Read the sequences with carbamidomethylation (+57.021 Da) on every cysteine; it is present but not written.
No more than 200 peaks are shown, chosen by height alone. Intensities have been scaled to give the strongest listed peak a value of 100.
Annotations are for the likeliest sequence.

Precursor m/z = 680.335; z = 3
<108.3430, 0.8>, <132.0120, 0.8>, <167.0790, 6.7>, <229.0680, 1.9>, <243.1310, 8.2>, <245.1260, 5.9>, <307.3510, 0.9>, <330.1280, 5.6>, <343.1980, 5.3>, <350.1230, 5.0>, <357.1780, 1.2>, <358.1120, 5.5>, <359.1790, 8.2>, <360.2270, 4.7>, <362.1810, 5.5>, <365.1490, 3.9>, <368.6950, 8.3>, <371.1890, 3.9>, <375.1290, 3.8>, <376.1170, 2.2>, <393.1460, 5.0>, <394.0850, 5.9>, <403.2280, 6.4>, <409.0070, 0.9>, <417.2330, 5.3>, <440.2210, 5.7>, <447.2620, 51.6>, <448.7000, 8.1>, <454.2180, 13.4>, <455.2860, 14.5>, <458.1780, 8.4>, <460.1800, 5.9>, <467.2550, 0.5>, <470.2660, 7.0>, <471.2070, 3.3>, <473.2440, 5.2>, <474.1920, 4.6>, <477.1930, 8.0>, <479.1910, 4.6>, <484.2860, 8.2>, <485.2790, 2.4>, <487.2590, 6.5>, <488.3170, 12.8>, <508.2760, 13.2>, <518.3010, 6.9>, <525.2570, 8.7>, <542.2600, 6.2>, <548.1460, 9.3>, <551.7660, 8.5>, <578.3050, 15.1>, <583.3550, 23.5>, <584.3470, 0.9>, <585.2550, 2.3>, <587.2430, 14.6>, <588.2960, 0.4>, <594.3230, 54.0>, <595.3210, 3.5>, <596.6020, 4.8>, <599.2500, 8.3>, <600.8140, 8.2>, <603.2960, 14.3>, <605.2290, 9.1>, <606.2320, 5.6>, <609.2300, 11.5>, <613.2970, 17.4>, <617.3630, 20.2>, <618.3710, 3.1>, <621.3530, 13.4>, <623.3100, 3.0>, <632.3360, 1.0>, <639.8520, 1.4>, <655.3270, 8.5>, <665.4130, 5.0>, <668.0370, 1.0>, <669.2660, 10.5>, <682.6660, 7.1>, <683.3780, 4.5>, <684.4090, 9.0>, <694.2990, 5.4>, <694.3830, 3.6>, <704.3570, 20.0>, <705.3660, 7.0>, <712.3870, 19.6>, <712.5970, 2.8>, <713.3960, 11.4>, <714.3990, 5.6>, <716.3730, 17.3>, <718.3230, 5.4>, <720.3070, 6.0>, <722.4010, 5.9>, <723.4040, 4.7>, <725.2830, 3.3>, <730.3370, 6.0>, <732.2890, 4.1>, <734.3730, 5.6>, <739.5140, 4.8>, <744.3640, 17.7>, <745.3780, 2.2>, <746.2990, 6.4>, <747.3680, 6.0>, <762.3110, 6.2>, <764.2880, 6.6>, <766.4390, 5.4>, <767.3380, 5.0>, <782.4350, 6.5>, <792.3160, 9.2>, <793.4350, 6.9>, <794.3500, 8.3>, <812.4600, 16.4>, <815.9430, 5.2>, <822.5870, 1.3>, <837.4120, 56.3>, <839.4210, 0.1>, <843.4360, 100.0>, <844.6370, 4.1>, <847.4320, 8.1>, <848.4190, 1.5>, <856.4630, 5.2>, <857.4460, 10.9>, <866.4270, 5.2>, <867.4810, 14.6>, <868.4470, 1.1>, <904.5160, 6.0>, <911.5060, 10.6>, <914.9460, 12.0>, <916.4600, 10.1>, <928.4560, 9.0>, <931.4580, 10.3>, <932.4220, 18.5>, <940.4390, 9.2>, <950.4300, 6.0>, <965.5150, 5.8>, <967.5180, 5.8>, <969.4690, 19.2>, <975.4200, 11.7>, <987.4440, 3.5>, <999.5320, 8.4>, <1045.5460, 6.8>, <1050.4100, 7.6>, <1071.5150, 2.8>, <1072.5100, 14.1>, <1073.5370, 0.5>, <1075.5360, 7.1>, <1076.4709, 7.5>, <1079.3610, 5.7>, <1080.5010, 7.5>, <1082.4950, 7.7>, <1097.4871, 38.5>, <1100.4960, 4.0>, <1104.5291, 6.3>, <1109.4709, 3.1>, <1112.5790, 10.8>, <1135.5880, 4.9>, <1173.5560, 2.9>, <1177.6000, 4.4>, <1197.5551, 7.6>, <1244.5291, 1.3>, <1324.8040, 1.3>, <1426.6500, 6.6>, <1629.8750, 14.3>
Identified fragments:
360.2270,y3+
447.2620,y4+
594.3230,y5+
722.4010,y6+
837.4120,y7+
1097.4871,y9+
357.1780,b3+
470.2660,b4+
583.3550,b5+
712.3870,b6+
843.4360,b7+
343.1980,y3-NH3+
950.4300,y8-H2O+
720.3070,y12-NH3++
694.3830,b6-H2O+
376.1170,internal-EMD
473.2440,internal-LEMV
487.2590,internal-LLEM
595.3210,y5+ isotope
713.3960,b6+ isotope
714.3990,b6+ 2nd isotope
723.4040,y6+ isotope
Sequences that fit:
1) VQELLEMVEMDQFSNVK	near certain
Chemical formula: C88H143N21O30S2
Calculated mass: 2037.9751 Da
Cleavages seen: 11 of 16
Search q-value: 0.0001
Precursor neutral mass: 2037.983 Da
Residues whose order the peaks leave open: V1-E3, E9-M10, N15-K17

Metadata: Derived from Flavobacterium johnsoniae. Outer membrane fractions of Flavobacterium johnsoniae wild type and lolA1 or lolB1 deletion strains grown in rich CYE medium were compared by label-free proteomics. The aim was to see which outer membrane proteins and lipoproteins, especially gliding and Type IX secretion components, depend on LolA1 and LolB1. The digestion used trypsin. Instrument of acquisition: timsTOF Pro.